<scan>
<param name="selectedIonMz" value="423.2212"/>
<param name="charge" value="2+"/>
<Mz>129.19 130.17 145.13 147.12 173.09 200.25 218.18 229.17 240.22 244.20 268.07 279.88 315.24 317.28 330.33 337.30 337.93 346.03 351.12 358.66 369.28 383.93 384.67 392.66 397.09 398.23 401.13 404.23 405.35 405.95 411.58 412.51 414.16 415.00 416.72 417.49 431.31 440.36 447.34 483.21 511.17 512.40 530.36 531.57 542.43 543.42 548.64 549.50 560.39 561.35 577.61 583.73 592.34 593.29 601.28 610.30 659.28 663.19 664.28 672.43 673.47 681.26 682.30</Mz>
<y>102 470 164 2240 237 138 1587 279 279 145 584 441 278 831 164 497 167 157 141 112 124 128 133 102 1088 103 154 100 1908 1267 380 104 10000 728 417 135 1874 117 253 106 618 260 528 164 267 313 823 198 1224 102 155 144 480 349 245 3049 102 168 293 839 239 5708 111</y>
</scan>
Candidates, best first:
  EGVENVAK (0.99)
Chemical formula: C35H60N10O14
Error: -1.4 ppm
Matched intensity: 66%
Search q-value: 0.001
Observed mass: 844.428 Da
Residues whose order the peaks leave open: E1-V3
Peak labels:
- y1-NH3, 130.17
- y1, 147.12
- y2, 218.18
- b3-H2O, 268.07
- y3, 317.28
- b4-H2O, 397.09
- b4-H2O M+1, 398.23
- prec-H2O²⁺, 414.16
- y4, 431.31
- b5-H2O, 511.17
- y5, 560.39
- y5 M+1, 561.35
- b6-H2O, 610.30
- b7-H2O, 681.26

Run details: The study covers Bathymodiolus thermophilus and Bathymodiolus azoricus. The sample: material: gill tissue. The protease here was trypsin. Fragment m/z values are accurate only to about 0.5.